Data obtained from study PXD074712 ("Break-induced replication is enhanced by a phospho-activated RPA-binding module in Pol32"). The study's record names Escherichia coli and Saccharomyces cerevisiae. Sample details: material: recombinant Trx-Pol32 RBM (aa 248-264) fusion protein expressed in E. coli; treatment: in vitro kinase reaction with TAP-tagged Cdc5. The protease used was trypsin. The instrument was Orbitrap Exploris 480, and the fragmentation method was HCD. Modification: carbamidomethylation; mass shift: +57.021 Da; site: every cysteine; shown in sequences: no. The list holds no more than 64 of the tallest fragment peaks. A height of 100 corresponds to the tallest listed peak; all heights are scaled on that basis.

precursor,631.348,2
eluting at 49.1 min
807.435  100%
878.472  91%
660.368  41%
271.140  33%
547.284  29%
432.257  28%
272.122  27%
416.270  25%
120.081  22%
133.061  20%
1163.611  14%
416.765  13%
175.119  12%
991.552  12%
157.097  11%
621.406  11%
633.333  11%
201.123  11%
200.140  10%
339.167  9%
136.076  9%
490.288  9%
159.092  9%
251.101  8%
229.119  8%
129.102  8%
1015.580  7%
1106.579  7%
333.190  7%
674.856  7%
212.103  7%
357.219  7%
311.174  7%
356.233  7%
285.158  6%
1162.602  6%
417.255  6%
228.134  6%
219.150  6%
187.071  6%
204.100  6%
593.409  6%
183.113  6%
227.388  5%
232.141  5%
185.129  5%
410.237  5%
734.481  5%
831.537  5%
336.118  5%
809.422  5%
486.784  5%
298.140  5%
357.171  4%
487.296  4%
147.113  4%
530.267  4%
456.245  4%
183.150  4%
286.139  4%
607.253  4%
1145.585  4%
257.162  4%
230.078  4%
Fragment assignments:
  175.119 y1+
  232.141 y2+
  333.190 y3+
  432.257 y4+
  547.284 y5+
  660.368 y6+
  807.435 y7+
  878.472 y8+
  991.552 y9+
  157.097 b2+
  271.140 b3+
  1145.585 y11-NH3+
  129.102 a2+
  183.113 int. VT-H2O
  185.129 int. LA
  200.140 int. NL-CO
  201.123 int. VT
  228.134 int. NL
  229.119 int. LD
  285.158 int. GNL
  120.081 imm(F)
Ranking:
1. VGNLAFLDVTGR (99%)
Chemical formula: C56H92N16O17; Calculated mass: 1260.6826 Da; Bond coverage: 10 of 11; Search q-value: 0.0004; Protein: cAMP-activated global transcriptional regulator CRP (crp, P0ACK0); Residues: 132-143; Species: Escherichia coli; Precursor neutral mass: 1260.681 Da; Residues the ladder does not order: V1-G2